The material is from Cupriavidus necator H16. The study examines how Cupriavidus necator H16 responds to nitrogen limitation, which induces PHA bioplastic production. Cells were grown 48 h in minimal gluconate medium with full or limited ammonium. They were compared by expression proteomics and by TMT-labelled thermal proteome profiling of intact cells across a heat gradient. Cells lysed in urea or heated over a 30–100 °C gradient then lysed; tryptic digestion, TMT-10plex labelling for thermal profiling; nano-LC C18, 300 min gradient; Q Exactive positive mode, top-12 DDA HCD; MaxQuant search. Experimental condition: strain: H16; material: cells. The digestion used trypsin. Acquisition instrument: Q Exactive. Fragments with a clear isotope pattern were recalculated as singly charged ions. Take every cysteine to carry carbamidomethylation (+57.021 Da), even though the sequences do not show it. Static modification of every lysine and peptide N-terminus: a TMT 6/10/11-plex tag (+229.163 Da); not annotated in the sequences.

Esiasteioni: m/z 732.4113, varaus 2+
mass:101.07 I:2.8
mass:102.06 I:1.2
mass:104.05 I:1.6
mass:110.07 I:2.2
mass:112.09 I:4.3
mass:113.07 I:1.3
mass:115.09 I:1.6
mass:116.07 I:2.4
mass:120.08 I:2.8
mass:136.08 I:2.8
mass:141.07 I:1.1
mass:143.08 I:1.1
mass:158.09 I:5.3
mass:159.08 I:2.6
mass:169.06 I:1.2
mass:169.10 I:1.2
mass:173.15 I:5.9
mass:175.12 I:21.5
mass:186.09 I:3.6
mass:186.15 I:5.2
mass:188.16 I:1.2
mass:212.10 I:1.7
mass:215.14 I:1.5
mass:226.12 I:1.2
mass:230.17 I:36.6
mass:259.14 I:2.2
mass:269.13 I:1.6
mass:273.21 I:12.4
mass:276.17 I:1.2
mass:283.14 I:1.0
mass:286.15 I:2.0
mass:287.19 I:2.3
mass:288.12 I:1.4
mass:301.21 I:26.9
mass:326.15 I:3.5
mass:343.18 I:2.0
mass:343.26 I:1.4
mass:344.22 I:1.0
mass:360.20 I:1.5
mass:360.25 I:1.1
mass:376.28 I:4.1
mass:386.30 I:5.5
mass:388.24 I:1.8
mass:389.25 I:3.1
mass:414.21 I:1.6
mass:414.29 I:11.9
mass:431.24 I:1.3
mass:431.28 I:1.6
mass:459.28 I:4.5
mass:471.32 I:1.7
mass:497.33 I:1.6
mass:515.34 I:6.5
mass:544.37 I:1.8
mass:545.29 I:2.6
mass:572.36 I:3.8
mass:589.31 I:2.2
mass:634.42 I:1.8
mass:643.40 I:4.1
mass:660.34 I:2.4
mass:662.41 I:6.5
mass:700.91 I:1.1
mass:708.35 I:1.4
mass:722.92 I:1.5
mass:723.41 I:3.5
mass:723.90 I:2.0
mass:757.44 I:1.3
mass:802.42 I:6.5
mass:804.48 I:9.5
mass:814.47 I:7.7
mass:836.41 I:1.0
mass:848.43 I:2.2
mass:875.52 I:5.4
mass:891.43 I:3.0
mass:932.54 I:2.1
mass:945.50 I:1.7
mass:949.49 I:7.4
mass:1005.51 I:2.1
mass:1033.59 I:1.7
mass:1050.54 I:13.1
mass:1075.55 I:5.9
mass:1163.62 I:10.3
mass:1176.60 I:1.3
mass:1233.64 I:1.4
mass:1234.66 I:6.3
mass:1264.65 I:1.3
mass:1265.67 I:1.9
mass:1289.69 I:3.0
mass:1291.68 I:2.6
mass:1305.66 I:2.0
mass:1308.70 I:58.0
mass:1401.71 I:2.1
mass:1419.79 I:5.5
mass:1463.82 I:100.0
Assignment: AITFAAAGTAGQR 99%
Mods: only the fixed ones
Mass error: -1.0 ppm
Matched intensity: 61%
Taxon: Cupriavidus necator
Observed mass: 1462.808 Da
Residues whose order the peaks leave open: G11-Q12
Fragment matches: immonium Q at 101.07, immonium R-NH3 at 112.09, immonium F at 120.08, y1-NH3 at 158.09, y1 at 175.12, cleaved tag at 230.17, a1 at 273.21, y2-NH3 at 286.15, b1 at 301.21, y3-NH3 at 343.18, y3 at 360.20, a2 at 386.30, y4-NH3 at 414.21, b2 at 414.29, y4 at 431.24, b3-H2O at 497.33, b3 at 515.34, y6 at 589.31, y7 at 660.34, b4 at 662.41, precursor-H2O^2 at 723.41, precursor-NH3^2 at 723.90, y9 at 802.42, b6 at 804.48, b7 at 875.52, b8 at 932.54, y10 at 949.49, b9 at 1033.59, y11 at 1050.54, y12 at 1163.62, precursor at 1463.82